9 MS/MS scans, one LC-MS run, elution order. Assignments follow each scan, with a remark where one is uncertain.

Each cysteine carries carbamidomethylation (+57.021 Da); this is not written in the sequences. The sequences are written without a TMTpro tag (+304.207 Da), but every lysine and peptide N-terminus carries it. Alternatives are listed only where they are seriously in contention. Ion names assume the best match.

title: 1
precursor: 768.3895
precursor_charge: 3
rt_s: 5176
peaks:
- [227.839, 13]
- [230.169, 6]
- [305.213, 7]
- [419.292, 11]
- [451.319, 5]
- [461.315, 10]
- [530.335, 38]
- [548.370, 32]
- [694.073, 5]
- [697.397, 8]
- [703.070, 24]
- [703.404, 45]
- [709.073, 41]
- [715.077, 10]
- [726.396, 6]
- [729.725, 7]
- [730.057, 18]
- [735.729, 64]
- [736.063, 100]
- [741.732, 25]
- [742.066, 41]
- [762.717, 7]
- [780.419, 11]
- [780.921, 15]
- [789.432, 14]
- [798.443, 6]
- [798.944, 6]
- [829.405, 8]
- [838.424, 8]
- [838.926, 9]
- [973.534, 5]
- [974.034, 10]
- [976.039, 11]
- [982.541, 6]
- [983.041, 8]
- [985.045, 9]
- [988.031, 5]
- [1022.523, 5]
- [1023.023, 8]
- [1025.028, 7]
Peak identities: 451.319 is y1, 548.370 is y2, 838.424 is y13 2+, 461.315 is b1, 789.432 is y13-H3PO4 2+, 530.335 is b2-H3PO4, 829.405 is b13-H3PO4 2+, 735.729 is precursor-H3PO4 3+, 762.717 is precursor-NH3 3+, 305.213 is tag ion, 736.063 is precursor-H3PO4 3+ isotope, 838.926 is y13 2+ isotope
What it could be:
#1 RS[+79.9663]PGPGPSQSPRS[+79.9663]PK (60%)
#2 RS[+79.9663]PGPGPSQS[+79.9663]PRSPK (15%)
#3 RS[+79.9663]PGPGPS[+79.9663]QSPRSPK (10%)
#4 anything else (15%)
These differ only in where the modification sits.
Observed mass: 2302.147 Da

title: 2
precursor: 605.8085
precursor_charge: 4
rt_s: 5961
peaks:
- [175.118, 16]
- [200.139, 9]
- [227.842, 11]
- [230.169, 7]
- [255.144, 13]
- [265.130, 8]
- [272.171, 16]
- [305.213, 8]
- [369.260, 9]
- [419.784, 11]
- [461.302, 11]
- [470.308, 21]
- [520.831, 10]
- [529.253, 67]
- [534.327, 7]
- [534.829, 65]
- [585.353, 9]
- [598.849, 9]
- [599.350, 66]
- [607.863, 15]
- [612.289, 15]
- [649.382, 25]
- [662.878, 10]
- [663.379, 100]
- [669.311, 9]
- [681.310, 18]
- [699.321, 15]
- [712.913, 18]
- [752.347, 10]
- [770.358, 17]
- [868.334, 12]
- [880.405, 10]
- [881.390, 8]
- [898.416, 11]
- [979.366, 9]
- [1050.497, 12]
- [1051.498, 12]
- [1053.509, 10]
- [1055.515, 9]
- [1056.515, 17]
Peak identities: 175.118 is y1, 272.171 is y2, 529.253 is y4, 265.130 is y4 2+, 868.334 is y7, 369.260 is b1 2+, 419.784 is b2 2+, 470.308 is b3 2+, 534.829 is b4 2+, 599.350 is b5 2+, 663.379 is b6 2+, 712.913 is b7 2+, 255.144 is y2-NH3, 612.289 is y5-H3PO4, 699.321 is y6-H3PO4, 770.358 is y7-H3PO4, 898.416 is y8-H3PO4, 979.366 is y8-NH3, 461.302 is b3-H2O 2+, 305.213 is tag ion
What it could be:
#1 KTTEEQVQAST[+79.9663]PCPR (95%)
PTMs: phosphorylation on T11; Observed mass: 2419.205 Da

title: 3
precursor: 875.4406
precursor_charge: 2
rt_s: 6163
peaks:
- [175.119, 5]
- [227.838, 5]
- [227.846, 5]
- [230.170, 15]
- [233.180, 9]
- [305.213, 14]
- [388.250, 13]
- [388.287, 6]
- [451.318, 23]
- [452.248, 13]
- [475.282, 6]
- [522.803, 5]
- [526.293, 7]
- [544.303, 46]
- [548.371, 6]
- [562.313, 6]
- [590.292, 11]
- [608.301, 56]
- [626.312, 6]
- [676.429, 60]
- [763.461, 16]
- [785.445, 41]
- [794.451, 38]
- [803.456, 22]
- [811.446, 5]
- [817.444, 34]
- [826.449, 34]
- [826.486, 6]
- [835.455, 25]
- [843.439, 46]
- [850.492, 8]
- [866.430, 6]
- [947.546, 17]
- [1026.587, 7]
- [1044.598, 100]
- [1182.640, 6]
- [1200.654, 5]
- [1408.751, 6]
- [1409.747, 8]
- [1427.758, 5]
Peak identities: 451.318 is y1, 676.429 is y3, 763.461 is y4, 850.492 is y5, 947.546 is y6, 1044.598 is y7, 522.803 is y7 2+, 452.248 is b1, 1026.587 is y7-H2O, 1200.654 is y9-H3PO4, 475.282 is b2-CH4SO, 608.301 is b3-H3PO4, 826.449 is precursor-H3PO4 2+, 843.439 is precursor-CH4SO 2+, 866.430 is precursor-H2O 2+, 305.213 is tag ion
What it could be:
#1 M[+15.9949]SS[+79.9663]PPSSPQK (90%)
#2 M[+15.9949]S[+79.9663]SPPSSPQK (5%)
These differ only in where the modification sits.
PTMs: oxidation on M1 and phosphorylation on S3; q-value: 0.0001; Observed mass: 1748.867 Da

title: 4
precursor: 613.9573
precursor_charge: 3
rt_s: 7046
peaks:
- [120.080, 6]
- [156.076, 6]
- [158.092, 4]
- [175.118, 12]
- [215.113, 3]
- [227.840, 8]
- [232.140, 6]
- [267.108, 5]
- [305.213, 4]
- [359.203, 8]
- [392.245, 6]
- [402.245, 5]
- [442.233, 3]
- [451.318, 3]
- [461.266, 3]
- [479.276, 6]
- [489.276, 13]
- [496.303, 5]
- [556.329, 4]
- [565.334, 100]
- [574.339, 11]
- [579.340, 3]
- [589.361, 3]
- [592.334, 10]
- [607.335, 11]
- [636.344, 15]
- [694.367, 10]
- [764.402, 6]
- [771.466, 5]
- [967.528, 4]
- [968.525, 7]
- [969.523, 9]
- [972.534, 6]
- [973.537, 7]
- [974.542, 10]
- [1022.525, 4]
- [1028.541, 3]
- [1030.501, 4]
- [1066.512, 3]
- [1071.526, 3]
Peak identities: 175.118 is y1, 232.140 is y2, 402.245 is y4, 489.276 is y5, 636.344 is y6, 764.402 is y7, 392.245 is b1, 479.276 is b2, 607.335 is b3, 694.367 is b4, 158.092 is y1-NH3, 215.113 is y2-NH3, 461.266 is b2-H2O, 579.340 is a3, 120.080 is imm(F), 305.213 is tag ion
What it could be:
#1 SSQSSS[+79.9663]QQFSGIGR (50%)
#2 SSQSS[+79.9663]SQQFSGIGR (45%)
These differ only in where the modification sits.
Observed mass: 1838.850 Da

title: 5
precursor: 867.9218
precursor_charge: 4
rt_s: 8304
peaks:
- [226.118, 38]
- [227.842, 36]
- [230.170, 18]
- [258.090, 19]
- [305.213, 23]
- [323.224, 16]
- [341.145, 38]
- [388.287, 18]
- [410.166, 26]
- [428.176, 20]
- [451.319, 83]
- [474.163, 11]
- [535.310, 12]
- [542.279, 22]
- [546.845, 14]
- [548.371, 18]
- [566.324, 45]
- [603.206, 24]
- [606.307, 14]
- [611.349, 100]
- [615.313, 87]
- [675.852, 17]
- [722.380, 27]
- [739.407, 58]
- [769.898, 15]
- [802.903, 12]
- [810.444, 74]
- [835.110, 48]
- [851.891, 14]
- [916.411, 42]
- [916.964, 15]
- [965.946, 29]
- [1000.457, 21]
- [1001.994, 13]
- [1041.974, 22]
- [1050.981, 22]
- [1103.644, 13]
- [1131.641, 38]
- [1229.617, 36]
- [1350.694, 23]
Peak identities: 451.319 is y1, 611.349 is y2, 739.407 is y3, 810.444 is y4, 1350.694 is y9, 675.852 is y9 2+, 769.898 is y11 2+, 1229.617 is b8, 615.313 is b8 2+, 851.891 is b12 2+, 916.411 is b13 2+, 965.946 is b14 2+, 722.380 is y3-NH3, 542.279 is b7-H2O 2+, 1131.641 is b8-H3PO4, 566.324 is b8-H3PO4 2+, 606.307 is b8-H2O 2+, 802.903 is b12-H3PO4 2+, 916.964 is b14-H3PO4 2+, 1000.457 is b15-H2O 2+, 1050.981 is b16-H2O 2+, 226.118 is int QP, 258.090 is int PC, 341.145 is int PQD, 428.176 is int PQDS, 474.163 is int PCSE, 603.206 is int PCSEE, 305.213 is tag ion
What it could be:
#1 RISSSS[+79.9663]VQPCSEEVSTPQDSLAQCK (35%)
#2 RISSS[+79.9663]SVQPCSEEVSTPQDSLAQCK (25%)
#3 RISS[+79.9663]SSVQPCSEEVSTPQDSLAQCK (15%)
#4 RIS[+79.9663]SSSVQPCSEEVSTPQDSLAQCK (10%)
These differ only in where the modification sits.
Observed mass: 3467.658 Da

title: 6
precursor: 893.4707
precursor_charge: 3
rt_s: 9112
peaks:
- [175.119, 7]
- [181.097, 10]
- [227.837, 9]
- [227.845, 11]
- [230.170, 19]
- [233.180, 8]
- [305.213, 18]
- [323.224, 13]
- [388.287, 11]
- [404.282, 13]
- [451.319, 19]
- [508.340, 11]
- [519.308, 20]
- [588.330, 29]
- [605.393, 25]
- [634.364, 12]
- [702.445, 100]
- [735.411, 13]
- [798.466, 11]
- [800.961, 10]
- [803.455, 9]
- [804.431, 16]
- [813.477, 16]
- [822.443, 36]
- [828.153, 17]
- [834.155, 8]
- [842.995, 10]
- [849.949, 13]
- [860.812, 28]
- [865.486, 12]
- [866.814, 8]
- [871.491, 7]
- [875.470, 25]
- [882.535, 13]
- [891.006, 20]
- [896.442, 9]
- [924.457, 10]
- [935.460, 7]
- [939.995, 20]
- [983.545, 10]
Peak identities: 451.319 is y1, 508.340 is y2, 605.393 is y3, 702.445 is y4, 404.282 is b1, 519.308 is b2, 896.442 is b5, 849.949 is b10 2+, 882.535 is y6-H3PO4, 842.995 is y11-H3PO4 2+, 588.330 is b3-H3PO4, 798.466 is b5-H3PO4, 800.961 is b10-H3PO4 2+, 939.995 is b12-H3PO4 2+, 860.812 is precursor-H3PO4 3+, 803.455 is int PSDKA, 305.213 is tag ion
What it could be:
#1 VDS[+79.9663]PLPSDKAPT[+79.9663]PPGK (99%)
PTMs: phosphorylation on S3 and phosphorylation on T12; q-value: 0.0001; Observed mass: 2677.390 Da

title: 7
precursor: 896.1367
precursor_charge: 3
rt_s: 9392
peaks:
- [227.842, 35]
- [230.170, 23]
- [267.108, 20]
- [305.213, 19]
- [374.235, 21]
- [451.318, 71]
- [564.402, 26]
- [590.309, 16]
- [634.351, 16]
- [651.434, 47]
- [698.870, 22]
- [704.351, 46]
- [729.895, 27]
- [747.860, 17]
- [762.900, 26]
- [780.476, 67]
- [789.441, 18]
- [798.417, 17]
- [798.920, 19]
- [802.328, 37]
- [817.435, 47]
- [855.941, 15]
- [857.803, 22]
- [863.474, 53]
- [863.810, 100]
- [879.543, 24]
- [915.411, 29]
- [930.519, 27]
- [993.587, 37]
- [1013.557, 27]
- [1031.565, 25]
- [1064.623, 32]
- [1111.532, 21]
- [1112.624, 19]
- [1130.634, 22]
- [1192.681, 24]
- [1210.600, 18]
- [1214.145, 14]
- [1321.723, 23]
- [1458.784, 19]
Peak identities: 451.318 is y1, 564.402 is y2, 651.434 is y3, 780.476 is y4, 879.543 is y5, 993.587 is y6, 1064.623 is y7, 1192.681 is y8, 1321.723 is y9, 1458.784 is y10, 729.895 is y10 2+, 802.328 is b4, 915.411 is b5, 747.860 is b10 2+, 590.309 is b3-H3PO4, 704.351 is b4-H3PO4, 817.435 is b5-H3PO4, 930.519 is b6-H3PO4, 1031.565 is b7-H3PO4, 1111.532 is b7-H2O, 1130.634 is b8-H3PO4, 1210.600 is b8-H2O, 634.351 is b9-H3PO4 2+, 698.870 is b10-H3PO4 2+, 762.900 is b11-H3PO4 2+, 798.417 is b12-H3PO4 2+, 863.474 is precursor-H3PO4 3+, 267.108 is int HE, 305.213 is tag ion, 798.920 is b12-H3PO4 2+ isotope, 863.810 is precursor-H3PO4 3+ isotope
What it could be:
#1 S[+79.9663]SENILTVHEQANVESLK (90%)
#2 SS[+79.9663]ENILTVHEQANVESLK (5%)
These differ only in where the modification sits.
PTMs: phosphorylation on S1; Observed mass: 2685.388 Da

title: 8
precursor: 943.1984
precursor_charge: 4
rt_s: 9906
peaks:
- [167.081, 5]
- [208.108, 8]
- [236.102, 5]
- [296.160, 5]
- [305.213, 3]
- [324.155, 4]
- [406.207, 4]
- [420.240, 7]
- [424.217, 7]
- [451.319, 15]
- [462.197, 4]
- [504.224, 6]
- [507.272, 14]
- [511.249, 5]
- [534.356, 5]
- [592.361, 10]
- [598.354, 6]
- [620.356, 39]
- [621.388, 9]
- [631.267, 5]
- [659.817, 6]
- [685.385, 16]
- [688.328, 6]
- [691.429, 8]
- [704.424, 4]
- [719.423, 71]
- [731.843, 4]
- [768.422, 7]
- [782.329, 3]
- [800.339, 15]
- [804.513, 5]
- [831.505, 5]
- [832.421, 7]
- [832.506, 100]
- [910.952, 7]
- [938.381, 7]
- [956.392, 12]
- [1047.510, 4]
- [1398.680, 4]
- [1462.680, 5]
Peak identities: 451.319 is y1, 598.354 is y2, 685.385 is y3, 832.421 is y4, 1047.510 is y6, 659.817 is y9 2+, 688.328 is y10 2+, 1462.680 is y11, 731.843 is y11 2+, 420.240 is b1, 507.272 is b2, 620.356 is b3, 719.423 is b4, 832.506 is b5, 534.356 is y2-CH4SO, 621.388 is y3-CH4SO, 768.422 is y4-CH4SO, 1398.680 is y11-CH4SO, 592.361 is a3, 691.429 is a4, 804.513 is a5, 296.160 is int PPT, 324.155 is int PPE, 424.217 is int PPTQ, 511.249 is int PPTQS, 305.213 is tag ion
What it could be:
#1 DSLVLPPTQSSSDSS[+79.9663]PPEVSGPSSSQM[+15.9949]SM[+15.9949]K (45%)
#2 DSLVLPPTQSSSDS[+79.9663]SPPEVSGPSSSQM[+15.9949]SM[+15.9949]K (10%)
#3 DSLVLPPTQSS[+79.9663]SDSSPPEVSGPSSSQM[+15.9949]SM[+15.9949]K (10%)
#4 DSLVLPPTQSSS[+79.9663]DSSPPEVSGPSSSQM[+15.9949]SM[+15.9949]K (10%)
#5 anything else (25%)
These differ only in where the modification sits.
Observed mass: 3768.764 Da

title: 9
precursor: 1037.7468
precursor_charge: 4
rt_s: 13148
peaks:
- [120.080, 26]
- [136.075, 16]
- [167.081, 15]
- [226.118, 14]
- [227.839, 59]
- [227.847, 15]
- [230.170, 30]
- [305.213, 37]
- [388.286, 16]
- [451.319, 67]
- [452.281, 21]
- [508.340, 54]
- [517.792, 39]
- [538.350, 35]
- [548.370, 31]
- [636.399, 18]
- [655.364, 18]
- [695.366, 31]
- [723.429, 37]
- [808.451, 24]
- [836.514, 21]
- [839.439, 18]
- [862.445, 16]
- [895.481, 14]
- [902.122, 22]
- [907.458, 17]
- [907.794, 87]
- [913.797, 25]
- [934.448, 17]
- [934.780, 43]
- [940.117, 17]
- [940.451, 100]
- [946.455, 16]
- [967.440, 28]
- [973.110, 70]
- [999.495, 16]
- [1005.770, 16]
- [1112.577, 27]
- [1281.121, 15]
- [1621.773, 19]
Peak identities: 451.319 is y1, 508.340 is y2, 636.399 is y3, 723.429 is y4, 836.514 is y5, 452.281 is b1, 695.366 is b3, 808.451 is b4, 895.481 is b5, 1621.773 is y28-H3PO4 2+, 120.080 is imm(F), 305.213 is tag ion
What it could be:
#1 FQDLSEGS[+79.9663]SISQLSFAEDISADEDDQILSQGK (30%)
#2 FQDLSEGSS[+79.9663]ISQLSFAEDISADEDDQILSQGK (25%)
#3 FQDLSEGSSIS[+79.9663]QLSFAEDISADEDDQILSQGK (10%)
#4 FQDLSEGSSISQLS[+79.9663]FAEDISADEDDQILSQGK (10%)
#5 anything else (25%)
These differ only in where the modification sits.
Observed mass: 4146.958 Da

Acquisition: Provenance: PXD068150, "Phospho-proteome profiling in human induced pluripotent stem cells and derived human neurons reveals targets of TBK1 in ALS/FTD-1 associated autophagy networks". The analysed material came from Homo sapiens. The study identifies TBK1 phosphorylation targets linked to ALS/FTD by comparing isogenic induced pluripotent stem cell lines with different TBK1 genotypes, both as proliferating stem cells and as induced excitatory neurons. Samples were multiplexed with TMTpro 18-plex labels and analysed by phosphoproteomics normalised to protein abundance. The sample: method: TMTpro 18-plex, Orbitrap HCD MS2. The proteins were cleaved with trypsin. Precursor fragmentation: HCD.